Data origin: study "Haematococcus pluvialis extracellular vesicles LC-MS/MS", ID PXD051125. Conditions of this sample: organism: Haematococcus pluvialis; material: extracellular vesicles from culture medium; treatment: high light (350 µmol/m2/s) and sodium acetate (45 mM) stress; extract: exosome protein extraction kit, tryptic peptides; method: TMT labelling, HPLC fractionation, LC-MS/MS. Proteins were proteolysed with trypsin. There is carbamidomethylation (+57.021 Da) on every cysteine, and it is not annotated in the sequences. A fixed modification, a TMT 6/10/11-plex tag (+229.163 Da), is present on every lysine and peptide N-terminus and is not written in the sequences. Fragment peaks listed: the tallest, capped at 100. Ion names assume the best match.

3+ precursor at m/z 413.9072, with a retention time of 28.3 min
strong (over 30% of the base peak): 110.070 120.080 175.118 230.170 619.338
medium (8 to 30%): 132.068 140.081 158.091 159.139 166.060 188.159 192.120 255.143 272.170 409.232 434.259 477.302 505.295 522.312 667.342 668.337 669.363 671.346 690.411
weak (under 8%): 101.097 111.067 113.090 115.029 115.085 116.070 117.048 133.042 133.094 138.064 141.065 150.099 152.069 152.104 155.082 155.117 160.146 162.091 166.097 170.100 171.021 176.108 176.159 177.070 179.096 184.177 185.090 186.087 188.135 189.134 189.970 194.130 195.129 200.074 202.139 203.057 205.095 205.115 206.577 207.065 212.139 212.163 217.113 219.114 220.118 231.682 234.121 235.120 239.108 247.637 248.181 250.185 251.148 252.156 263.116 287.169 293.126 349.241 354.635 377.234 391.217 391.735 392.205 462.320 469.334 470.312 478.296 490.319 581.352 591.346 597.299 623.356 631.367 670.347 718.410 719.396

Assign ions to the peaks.
175.12 -> y1, 272.17 -> y2, 409.23 -> y3, 205.12 -> y3++, 522.31 -> y4, 377.23 -> b1, 434.26 -> b2, 505.30 -> b3, 619.34 -> b4, 718.41 -> b5, 158.09 -> y1-NH3, 255.14 -> y2-NH3, 391.22 -> y3-H2O, 392.21 -> y3-NH3, 349.24 -> a1, 477.30 -> a3, 591.35 -> a4, 690.41 -> a5, 186.09 -> int(AN), 235.12 -> int(HP), 251.15 -> int(LH), 110.07 -> imm. H, 120.08 -> imm. F, 230.17 -> tag ion

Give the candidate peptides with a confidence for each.
FGANVLHPR
Confidence: 99%

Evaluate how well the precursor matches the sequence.
Error -7.2 ppm vs. calculated m/z 413.9102.